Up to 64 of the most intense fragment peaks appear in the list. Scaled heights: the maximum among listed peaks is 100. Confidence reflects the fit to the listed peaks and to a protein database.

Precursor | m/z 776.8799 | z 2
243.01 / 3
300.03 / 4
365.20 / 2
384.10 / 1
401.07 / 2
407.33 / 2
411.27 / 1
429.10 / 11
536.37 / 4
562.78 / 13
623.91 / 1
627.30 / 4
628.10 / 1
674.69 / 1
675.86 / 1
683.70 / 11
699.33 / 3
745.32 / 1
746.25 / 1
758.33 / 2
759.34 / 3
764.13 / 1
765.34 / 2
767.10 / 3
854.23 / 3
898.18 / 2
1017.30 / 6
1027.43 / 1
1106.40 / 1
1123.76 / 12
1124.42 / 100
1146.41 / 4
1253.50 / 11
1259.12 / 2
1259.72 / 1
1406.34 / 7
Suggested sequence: GELEPEQAYELFK
Confidence in the match: secure
Other contenders: none
Precursor error: -0.3 ppm
Cleavages seen: 6 of 12
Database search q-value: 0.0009
Measured neutral mass: 1551.745 Da
Peak identities: 536.37 y4, 699.33 y5, 1124.42 y9, 562.78 y9²⁺, 1253.50 y10, 683.70 y11²⁺, 300.03 b3, 429.10 b4, 854.23 b8, 1017.30 b9, 1146.41 b10, 1106.40 y9-H2O, 401.07 a4

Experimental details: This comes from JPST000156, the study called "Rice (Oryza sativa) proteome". Source species: Oryza sativa. Shotgun proteogenomics of undifferentiated cultured rice cells to build a proteome database that maps peptides to the rice genome and finds novel gene features. Tryptic digests were analysed unfractionated or after strong cation exchange or isoelectric focusing fractionation. The sample: material: undifferentiated cultured cells; extract: tryptic digest; fraction: SCX fraction 2. Peptides were produced with trypsin as the protease. Acquired on LTQ Orbitrap. Fragment masses are of low resolution, good to about 0.5 m/z.